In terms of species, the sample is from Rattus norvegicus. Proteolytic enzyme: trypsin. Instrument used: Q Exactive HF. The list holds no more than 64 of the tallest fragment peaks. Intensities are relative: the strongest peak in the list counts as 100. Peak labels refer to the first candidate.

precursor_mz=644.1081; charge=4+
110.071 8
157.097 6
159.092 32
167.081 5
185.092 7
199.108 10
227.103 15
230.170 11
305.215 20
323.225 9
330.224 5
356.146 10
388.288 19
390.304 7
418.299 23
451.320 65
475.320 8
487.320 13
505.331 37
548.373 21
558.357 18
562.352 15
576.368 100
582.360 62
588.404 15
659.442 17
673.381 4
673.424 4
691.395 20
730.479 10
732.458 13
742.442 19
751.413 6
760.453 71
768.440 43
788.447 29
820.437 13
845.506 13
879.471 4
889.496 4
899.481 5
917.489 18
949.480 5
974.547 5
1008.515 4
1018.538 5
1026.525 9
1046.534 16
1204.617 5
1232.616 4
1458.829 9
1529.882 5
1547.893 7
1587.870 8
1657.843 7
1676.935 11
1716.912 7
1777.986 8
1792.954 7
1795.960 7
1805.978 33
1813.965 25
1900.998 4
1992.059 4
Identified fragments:
* 451.32 = y1+
* 582.36 = y2+
* 768.44 = y3+
* 1026.53 = y5+
* 1458.83 = y6+
* 1587.87 = y7+
* 1716.91 = y8+
* 1813.97 = y9+
* 1901.00 = y10+
* 418.30 = b1+
* 505.33 = b2+
* 576.37 = b3+
* 673.42 = b4+
* 760.45 = b5+
* 1547.89 = b9+
* 1676.94 = b10+
* 1805.98 = b11+
* 1992.06 = b12+
* 751.41 = y3-NH3+
* 879.47 = y4-H2O+
* 1008.52 = y5-H2O+
* 1795.96 = y9-H2O+
* 487.32 = b2-H2O+
* 558.36 = b3-H2O+
* 742.44 = b5-H2O+
* 1529.88 = b9-H2O+
* 390.30 = a1+
* 548.37 = a3+
* 732.46 = a5+
* 1777.99 = a11+
* 157.10 = int PS-CO
* 167.08 = int PS-H2O
* 185.09 = int PS
* 199.11 = int PE-CO
* 227.10 = int PE
* 356.15 = int PEE
* 562.35 = int EK[TMTpro]
* 673.38 = int EEK[TMTpro]-H2O
* 691.40 = int EEK[TMTpro]
* 788.45 = int PEEK[TMTpro]
* 820.44 = int EEK[TMTpro]E
* 917.49 = int PEEK[TMTpro]E
* 1046.53 = int PEEK[TMTpro]EE
* 159.09 = imm W
* 305.22 = intact tag
Ranking:
1. [TMTpro]-ISAPSPEEK[TMTpro]EEWMK[TMTpro] (0.99)
Formula: C97[13C]21H188N20[15N]6O34S | Precursor mass error: +0.2 ppm | Explained intensity: 84% | Bond coverage: 13 of 13 | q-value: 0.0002 | Measured neutral mass: 2572.403 Da | Order not shown by the fragments: none